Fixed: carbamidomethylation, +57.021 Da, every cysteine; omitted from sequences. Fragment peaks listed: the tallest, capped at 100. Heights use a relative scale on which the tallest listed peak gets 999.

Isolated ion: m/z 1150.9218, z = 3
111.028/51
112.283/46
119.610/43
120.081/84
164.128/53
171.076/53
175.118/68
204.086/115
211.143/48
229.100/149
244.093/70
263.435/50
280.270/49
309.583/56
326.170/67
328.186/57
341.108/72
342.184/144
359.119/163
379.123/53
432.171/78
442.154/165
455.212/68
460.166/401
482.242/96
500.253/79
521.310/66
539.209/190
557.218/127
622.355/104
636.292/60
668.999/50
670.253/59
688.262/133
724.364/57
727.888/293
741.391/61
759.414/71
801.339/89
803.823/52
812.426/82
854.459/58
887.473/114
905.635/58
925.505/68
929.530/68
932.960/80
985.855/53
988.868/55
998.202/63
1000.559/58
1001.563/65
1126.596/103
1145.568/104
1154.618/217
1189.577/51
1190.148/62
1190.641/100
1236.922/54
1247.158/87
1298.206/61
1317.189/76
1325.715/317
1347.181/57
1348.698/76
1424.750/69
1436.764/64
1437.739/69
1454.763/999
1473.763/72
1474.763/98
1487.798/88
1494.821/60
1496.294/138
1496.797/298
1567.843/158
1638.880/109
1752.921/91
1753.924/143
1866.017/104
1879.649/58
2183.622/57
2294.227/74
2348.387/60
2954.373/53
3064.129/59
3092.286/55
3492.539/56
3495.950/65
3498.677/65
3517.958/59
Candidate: [+27.9949]-TNDTPMIGTLAGANSLLNALPEEVIQHTFNLK
Posterior probability: 85%
Modifications: formylation on the N-terminus
Theoretical neutral mass: 3449.7501 Da
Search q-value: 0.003
Protein's organism: Glycine max
Observed mass: 3449.744 Da
Residues the ladder does not order: T1-N2, G8-L10, G12-L16, P21-V24, F29-K32
Fragment matches: 120.08: imm(F), 211.14: internal LP, 229.10: internal PM, 244.09: b2, 341.11: b3-H2O, 342.18: internal PMI, 359.12: b3, 432.17: a4, 442.15: b4-H2O, 455.21: internal PEEV, 460.17: b4, 500.25: internal PMIGT, 521.31: y4, 539.21: b5-H2O, 557.22: b5, 622.36: y5, 670.25: b6-H2O, 688.26: b6, 727.89: y12++, 759.41: y6, 801.34: b7, 887.47: y7, 1000.56: y8, 1001.56: y8 isotope, 1154.62: y21++, 1190.15: y22++, 1190.64: y22++ isotope, 1317.19: y25-NH3++, 1325.72: y25++, 1436.76: y12-H2O, 1437.74: y12-NH3, 1454.76: y12, 1487.80: y28-NH3++, 1496.29: y28++, 1496.80: y28++ isotope, 1567.84: y13, 1638.88: y14, 1752.92: y15, 1753.92: y15 isotope, 1866.02: y16

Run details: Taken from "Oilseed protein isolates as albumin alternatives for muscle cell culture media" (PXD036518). Experimental condition: organism: Glycine max; material: soybean protein isolate; extract: alkaline extraction, acid precipitation, soluble at pH 7.2, ultrafiltration 3 kDa. The digest was prepared with trypsin. The mass spectrometer used was Orbitrap Exploris 480, with HCD as the fragmentation method.